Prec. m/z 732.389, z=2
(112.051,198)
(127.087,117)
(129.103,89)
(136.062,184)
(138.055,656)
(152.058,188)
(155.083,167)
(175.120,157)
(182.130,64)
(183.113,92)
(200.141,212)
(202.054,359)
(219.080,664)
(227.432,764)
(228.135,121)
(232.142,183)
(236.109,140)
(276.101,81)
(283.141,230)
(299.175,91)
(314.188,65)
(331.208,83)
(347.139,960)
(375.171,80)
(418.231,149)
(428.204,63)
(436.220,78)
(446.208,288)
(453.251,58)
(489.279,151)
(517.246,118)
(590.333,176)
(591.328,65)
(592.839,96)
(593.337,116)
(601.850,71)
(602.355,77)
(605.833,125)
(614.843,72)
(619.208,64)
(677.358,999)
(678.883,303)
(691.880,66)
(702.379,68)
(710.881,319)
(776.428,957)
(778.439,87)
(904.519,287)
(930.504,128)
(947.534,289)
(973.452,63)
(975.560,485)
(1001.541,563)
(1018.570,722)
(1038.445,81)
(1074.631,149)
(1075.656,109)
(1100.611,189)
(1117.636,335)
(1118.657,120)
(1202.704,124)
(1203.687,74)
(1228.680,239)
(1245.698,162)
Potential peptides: {"AM(+15.99)QVAK(+43.01)VSTASVGR": "fairly confident"}
Modified residues: oxidation on M2 and carbamylation on K6
Molecular formula: C59H106N20O21S
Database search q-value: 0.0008
Source protein: Ribosome biogenesis regulatory protein homolog (RRS1, Q15050)
Species: Homo sapiens
Neutral mass: 1462.763 Da
Annotated peaks: 175.120 y1, 232.142 y2, 331.208 y3, 489.279 y5, 590.333 y6, 677.358 y7, 776.428 y8, 947.534 y9, 1018.570 y10, 1117.636 y11, 1245.698 y12, 219.080 b2, 347.139 b3, 446.208 b4, 517.246 b5, 314.188 y3-NH3, 930.504 y9-NH3, 1001.541 y10-NH3, 1100.611 y11-NH3, 1228.680 y12-NH3, 614.843 y12-NH3++, 155.083 b2-CH4SO, 283.141 b3-CH4SO, 428.204 b4-H2O, 453.251 b5-CH4SO, 200.141 int(QV-CO), 228.135 int(QV), 276.101 int(M(+15.99)Q), 299.175 int(QVA), 375.171 int(M(+15.99)QV)

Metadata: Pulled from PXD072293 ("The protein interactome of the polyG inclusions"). The sample derives from Homo sapiens. Proteolysis was carried out with trypsin. These are HCD spectra acquired on timsTOF Pro.